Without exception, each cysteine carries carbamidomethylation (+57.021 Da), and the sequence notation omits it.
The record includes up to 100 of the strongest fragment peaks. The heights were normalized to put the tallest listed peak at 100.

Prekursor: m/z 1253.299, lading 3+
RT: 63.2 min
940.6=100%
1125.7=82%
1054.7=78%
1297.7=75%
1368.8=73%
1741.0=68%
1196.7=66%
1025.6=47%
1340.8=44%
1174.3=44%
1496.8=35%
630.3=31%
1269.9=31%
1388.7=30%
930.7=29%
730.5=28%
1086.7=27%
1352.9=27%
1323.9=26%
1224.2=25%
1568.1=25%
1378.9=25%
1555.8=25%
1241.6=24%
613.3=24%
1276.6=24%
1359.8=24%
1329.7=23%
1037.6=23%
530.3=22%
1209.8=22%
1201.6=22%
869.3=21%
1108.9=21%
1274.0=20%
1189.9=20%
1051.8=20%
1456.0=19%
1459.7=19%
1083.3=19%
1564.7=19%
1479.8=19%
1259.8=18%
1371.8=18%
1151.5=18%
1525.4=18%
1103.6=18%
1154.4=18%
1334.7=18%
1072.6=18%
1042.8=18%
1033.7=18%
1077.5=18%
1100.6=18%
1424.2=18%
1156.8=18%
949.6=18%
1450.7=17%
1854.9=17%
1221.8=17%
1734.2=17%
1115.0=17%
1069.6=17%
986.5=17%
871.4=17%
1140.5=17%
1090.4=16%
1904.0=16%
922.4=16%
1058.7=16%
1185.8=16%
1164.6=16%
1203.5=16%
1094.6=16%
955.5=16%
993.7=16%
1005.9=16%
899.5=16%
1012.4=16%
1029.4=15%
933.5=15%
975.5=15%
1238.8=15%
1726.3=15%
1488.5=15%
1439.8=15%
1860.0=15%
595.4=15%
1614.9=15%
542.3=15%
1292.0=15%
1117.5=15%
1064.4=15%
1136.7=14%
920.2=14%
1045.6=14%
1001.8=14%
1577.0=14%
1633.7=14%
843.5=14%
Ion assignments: 530.3 is y4, 730.5 is y6 +SL, 843.5 is y7 +L, 940.6 is y8 +P, 1054.7 is y9 +N, 1125.7 is y10 +A, 1196.7 is y11 +A, 1297.7 is y12 +T, 1368.8 is y13 +A, 1496.8 is y14 +Q, 1741.0 is y16 +PF, 1854.9 is y17 +N, 1329.7 is y26(2+), 1564.7 is y32(2+), 630.3 is b6, 871.4 is b9 +PSG, 1100.6 is b12 +SAA, 1359.8 is b15 +AST, 1904.0 is b21, 1352.9 is b29(2+), 1037.6 is y9-NH3, 1479.8 is y14-NH3, 613.3 is b6-NH3, 1439.8 is b16-NH3, 1029.4 is y19(2+) or b11, 1072.6 is y20(2+) or a12, 1614.9 is b34(2+) or b18
Top hit: ASNPFLPSGSAAASTPSASTTNPFQATAANPLSLNQLR (confidence 99%)
Modifications: none
Monoisotopic mass: 3756.8707 Da
Bond coverage: 16 of 37
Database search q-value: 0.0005

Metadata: The origin of the sample is Pogona vitticeps. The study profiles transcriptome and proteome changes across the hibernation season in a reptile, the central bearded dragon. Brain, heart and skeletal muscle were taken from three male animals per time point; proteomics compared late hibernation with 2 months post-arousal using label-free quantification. The proteins underwent trypsin digestion. Instrument used: Orbitrap Fusion Lumos. Fragment tolerance: 0.5 m/z.